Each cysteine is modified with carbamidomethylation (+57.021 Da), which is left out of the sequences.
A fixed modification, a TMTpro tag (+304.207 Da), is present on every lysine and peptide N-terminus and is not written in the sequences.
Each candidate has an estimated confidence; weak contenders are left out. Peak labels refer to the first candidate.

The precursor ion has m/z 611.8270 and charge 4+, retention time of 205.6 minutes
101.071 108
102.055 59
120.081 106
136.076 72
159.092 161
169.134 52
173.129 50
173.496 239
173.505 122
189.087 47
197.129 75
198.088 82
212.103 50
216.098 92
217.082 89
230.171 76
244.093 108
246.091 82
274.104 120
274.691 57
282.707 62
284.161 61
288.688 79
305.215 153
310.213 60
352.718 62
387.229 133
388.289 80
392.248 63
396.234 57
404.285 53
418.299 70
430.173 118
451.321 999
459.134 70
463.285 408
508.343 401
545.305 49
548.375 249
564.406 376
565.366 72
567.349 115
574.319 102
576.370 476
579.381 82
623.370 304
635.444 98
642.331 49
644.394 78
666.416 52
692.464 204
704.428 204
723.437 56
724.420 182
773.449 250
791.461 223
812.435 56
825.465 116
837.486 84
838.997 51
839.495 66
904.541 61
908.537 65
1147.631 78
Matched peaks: 451.321 -> y1 +K, 508.343 -> y2 +G, 623.370 -> y3 +D, 724.420 -> y4 +T, 825.465 -> y5 +T, 392.248 -> b1 +S, 463.285 -> b2 +A, 576.370 -> b3 +L, 704.428 -> b4 +Q, 791.461 -> b5 +S, 904.541 -> b6 +I, 1147.631 -> b8 +NE, 773.449 -> b5-H2O, 548.375 -> a3, 189.087 -> internal-TD-CO, 198.088 -> internal-QS-H2O, 216.098 -> internal-QS, 217.082 -> internal-TD, 244.093 -> internal-NE, 274.104 -> internal-TDG, 430.173 -> internal-NEW, 101.071 -> immonium Q, 102.055 -> immonium E, 159.092 -> immonium W, 305.215 -> whole tag
Proposed sequence: SALQSINEWASQTTDGK (prob. 99%)
PTMs: only the fixed ones | Elemental formula: C93[13C]14H172N24[15N]4O36 | Calculated monoisotopic mass: 2443.2840 Da | Precursor mass error: -2.1 ppm | Bond coverage: 12 of 16 | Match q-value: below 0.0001 | Taxon: Mus musculus | Measured neutral mass: 2443.279 Da | Residues whose order the peaks leave open: N7-E8, W9-Q12

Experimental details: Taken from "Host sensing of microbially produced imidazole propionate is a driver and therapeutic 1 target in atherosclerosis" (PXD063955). Source organism: Mus musculus. Protein digestion was performed with trypsin. Recorded with HCD fragmentation (instrument: Orbitrap Fusion).